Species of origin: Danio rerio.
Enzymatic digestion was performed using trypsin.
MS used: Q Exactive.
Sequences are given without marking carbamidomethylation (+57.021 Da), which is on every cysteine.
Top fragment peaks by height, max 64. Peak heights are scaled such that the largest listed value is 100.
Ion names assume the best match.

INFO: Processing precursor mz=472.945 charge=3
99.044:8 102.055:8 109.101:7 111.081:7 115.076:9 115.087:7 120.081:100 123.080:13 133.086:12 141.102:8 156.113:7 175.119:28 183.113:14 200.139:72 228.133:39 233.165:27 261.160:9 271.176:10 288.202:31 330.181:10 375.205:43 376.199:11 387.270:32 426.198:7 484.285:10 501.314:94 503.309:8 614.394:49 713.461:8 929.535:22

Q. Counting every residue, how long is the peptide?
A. Length: 12 residues.

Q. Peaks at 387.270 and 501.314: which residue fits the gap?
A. Gap of 114.044 observed, consistent with residue mass 114.043 for asparagine (N).

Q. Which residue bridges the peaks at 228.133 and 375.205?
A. The interval measures 147.072 and matches phenylalanine (F), residue mass 147.068.

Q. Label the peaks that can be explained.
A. Imm-E 102.06 | Imm-F 120.08 | y1 175.12 | a2 200.14 | b2 228.13 | int LF-CO 233.17 | int LF 261.16 | y2-NH3 271.18 | y2 288.20 | b3 375.21 | y3 387.27 | y4-NH3 484.29 | y4 501.31 | y5 614.39 | y6 713.46 | y8 929.54

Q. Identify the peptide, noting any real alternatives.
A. {"NLFLSEVLNVIR": "99%"}

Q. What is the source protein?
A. 4-aminobutyrate aminotransferase, mitochondrial isoform X1 (abat, A0AC58IH31), residues 389 to 400.